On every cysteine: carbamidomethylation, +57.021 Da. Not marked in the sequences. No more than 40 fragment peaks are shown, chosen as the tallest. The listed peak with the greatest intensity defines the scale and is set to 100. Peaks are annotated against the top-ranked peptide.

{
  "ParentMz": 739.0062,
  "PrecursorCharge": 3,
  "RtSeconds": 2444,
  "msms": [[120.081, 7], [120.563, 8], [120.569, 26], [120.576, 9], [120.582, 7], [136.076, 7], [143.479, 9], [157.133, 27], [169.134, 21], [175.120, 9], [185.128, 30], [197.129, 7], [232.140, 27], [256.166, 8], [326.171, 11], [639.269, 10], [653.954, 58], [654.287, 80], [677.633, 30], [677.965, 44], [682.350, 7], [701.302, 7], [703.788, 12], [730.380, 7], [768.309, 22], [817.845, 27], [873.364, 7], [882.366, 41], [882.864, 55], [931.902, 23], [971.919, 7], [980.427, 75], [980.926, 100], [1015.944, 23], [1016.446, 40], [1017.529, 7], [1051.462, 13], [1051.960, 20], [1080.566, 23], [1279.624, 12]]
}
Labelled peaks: y17 2+ 13C = 980.926, y17 3+ 13C = 654.287, y17 2+ = 980.427, y17 3+ = 653.954, y15 2+ 13C = 882.864, y18 3+ 13C = 677.965, y15 2+ = 882.366, y18 2+ 13C = 1016.446, y18 3+ = 677.633, b2 = 185.128, y2 = 232.140, y14 2+ = 817.845, a2 = 157.133, y16 2+ = 931.902, y18 2+ = 1015.944, y13 2+ = 768.309, y19 2+ 13C = 1051.960, y19 2+ = 1051.462, y12 2+ = 703.788, int. PVE = 326.171, y11 2+ = 639.269, y1 = 175.120, b3 = 256.166, y15-H2O 2+ = 873.364, y17-NH3 2+ = 971.919
Possible sequences: {"LAAPVEVEEMEGDNNRNDGR": 0.99}
Elemental formula: C88H143N29O36S
Monoisotopic mass: 2213.9971 Da
Precursor mass error: -0.2 ppm
Explained intensity: 83%
Bond coverage: 11 of 19
Organism: Caenorhabditis elegans
Neutral mass: 2213.997 Da

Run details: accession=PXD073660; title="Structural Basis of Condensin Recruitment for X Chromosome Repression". The sample material stems from Caenorhabditis elegans. Digestion was done with trypsin. Instrument for these spectra: Orbitrap Ascend.